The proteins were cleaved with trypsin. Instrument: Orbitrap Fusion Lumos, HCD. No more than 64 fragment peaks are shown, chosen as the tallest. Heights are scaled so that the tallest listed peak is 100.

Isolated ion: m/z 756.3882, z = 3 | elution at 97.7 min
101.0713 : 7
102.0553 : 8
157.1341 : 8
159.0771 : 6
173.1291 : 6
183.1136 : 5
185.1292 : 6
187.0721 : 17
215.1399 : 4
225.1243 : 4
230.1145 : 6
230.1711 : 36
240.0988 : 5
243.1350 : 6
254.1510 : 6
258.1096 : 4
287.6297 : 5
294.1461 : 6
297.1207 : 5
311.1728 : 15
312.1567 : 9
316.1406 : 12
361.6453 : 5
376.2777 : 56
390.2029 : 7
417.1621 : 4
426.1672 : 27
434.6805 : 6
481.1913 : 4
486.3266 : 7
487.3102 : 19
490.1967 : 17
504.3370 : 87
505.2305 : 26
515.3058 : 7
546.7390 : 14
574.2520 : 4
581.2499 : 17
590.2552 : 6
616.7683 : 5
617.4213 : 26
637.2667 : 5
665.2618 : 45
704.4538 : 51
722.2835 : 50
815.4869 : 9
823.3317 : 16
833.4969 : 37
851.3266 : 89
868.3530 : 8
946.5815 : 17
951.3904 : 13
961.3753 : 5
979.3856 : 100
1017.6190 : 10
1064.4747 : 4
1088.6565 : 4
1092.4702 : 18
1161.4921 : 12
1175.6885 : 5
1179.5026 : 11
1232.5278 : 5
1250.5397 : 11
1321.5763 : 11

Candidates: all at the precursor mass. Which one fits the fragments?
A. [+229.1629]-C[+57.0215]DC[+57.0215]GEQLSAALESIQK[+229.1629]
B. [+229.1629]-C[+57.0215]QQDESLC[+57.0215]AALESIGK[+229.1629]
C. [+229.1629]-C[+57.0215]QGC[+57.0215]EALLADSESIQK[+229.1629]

A, sequence [+229.1629]-C[+57.0215]DC[+57.0215]GEQLSAALESIQK[+229.1629]. Count the b and y ions that match: 19 for A, 6 for B and 6 for C.

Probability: 0.99
Ion assignments: {"979.3856": "b6", "851.3266": "b5", "504.3370": "y2", "376.2777": "y1", "704.4538": "y4", "722.2835": "b4", "665.2618": "b3", "833.4969": "y5", "230.1711": "cleaved tag", "617.4213": "y3", "505.2305": "b2", "487.3102": "y2-17", "1092.4702": "b7", "946.5815": "y6", "187.0721": "int(GE)", "823.3317": "a5", "951.3904": "a6", "1161.4921": "b8-18", "1179.5026": "b8", "1250.5397": "b9", "1321.5763": "b10", "1017.6190": "y7", "815.4869": "y5-18", "157.1341": "int(AL-28)", "102.0553": "imm E", "101.0713": "imm Q", "486.3266": "y2-18", "390.2029": "b1", "230.1145": "int(SAA)", "243.1350": "int(LE)", "159.0771": "int(SA)", "185.1292": "int(AL)", "637.2667": "a3", "961.3753": "b6-18", "1175.6885": "y9", "1232.5278": "b9-18", "240.0988": "int(EQ-18)", "225.1243": "int(LE-18)", "1088.6565": "y8", "215.1399": "int(LE-28)", "258.1096": "int(EQ)", "1064.4747": "a7"}